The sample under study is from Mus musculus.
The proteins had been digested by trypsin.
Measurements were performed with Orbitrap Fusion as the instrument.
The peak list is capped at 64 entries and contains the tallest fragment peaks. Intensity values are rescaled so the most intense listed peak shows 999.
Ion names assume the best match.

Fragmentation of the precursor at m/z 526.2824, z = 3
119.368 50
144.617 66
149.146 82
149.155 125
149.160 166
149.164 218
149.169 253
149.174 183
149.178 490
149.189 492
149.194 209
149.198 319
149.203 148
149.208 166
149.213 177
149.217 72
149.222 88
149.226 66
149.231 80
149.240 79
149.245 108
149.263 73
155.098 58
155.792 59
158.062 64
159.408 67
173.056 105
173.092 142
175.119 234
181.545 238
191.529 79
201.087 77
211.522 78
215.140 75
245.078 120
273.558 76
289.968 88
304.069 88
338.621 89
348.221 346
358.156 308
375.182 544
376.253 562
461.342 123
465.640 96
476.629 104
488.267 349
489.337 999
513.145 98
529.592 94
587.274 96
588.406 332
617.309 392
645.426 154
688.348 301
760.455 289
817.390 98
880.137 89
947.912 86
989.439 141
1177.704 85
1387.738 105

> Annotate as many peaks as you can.
y1 +R at 175.119, y3 +PC at 375.182, y4 +L at 488.267, y5 +E at 617.309, y6 +A at 688.348, y7 +E at 817.390, y9 +GD at 989.439, b1 +[+304.2071]-A at 376.253, b2 +L at 489.337, b3 +V at 588.406, b4 +G at 645.426, b5 +D at 760.455, y3-NH3 at 358.156, a2 at 461.342, int. GD at 173.056, int. EA-CO at 173.092, int. EA at 201.087, int. DE at 245.078

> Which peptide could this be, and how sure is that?
[+304.2071]-ALVGDEAELPCR - near certain

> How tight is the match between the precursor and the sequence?
That is an error of +0.2 ppm, since the calculated m/z is 526.2823.

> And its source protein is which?
Myelin-oligodendrocyte glycoprotein (Mog, Q61885), residues 42 to 53.

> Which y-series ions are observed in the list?
y1, y3, y4, y5, y6, y7 and y9.